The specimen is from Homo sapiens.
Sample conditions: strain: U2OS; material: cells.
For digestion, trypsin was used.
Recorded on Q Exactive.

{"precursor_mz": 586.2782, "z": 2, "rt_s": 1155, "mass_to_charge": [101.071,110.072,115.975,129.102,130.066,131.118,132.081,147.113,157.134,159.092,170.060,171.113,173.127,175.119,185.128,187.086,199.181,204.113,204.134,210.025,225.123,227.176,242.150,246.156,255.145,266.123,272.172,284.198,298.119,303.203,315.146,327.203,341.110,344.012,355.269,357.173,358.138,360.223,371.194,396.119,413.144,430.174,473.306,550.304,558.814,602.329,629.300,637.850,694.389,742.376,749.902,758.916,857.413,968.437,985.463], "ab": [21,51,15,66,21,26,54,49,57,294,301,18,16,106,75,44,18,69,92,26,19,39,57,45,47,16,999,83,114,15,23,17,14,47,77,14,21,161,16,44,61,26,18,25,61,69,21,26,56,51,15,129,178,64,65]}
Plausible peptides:
* WQDIQNDPR | 0.99
Calculated monoisotopic mass: 1170.5418 Da
Observed mass: 1170.542 Da
Ions assigned: 175.119 -> y1 | 272.172 -> y2 | 629.300 -> y5 | 742.376 -> y6 | 857.413 -> y7 | 985.463 -> y8 | 315.146 -> b2 | 430.174 -> b3 | 255.145 -> y2-NH3 | 968.437 -> y8-NH3 | 298.119 -> b2-NH3 | 413.144 -> b3-NH3 | 242.150 -> IQ internal | 358.138 -> QND internal | 101.071 -> imm Q | 159.092 -> imm W